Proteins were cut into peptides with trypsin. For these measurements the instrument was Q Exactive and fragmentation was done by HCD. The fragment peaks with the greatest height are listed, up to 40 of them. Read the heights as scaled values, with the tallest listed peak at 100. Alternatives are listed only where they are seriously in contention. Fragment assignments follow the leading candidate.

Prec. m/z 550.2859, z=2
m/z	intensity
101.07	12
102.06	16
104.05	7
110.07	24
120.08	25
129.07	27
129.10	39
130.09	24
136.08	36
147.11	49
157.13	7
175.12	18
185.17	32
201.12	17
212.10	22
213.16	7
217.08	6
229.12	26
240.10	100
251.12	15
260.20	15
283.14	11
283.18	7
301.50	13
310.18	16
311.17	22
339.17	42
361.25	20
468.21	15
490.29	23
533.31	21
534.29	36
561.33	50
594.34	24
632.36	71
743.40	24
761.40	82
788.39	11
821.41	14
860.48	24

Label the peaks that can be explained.
101.07 Imm-Q | 102.06 Imm-E | 129.10 y1-H2O | 130.09 y1-NH3 | 147.11 y1 | 201.12 internal-VE-CO | 212.10 a2 | 229.12 internal-VE | 240.10 b2 | 260.20 y2 | 311.17 a3 | 339.17 b3 | 361.25 y3 | 468.21 b4 | 490.29 y4 | 561.33 y5 | 632.36 y6 | 743.40 y7-H2O | 761.40 y7 | 860.48 y8

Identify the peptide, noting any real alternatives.
[-17.0265]-QQVEAAETIK, probability 0.99

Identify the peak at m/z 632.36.
The peak at m/z 632.36 is y6: the last 6 residues (AAETIK), charge 1+.

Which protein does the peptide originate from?
Microtubule-actin cross-linking factor 1, isoforms 6/7 (MACF1, O94854, Homo sapiens), residues 2169 to 2178; the same sequence is also encoded elsewhere (other genes: 74).

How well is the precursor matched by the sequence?
From the calculated m/z, 550.2851, an error of +1.4 ppm follows.

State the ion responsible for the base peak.
The signal at m/z 240.10 is annotated b2: the first 2 residues (QQ), charge 1+.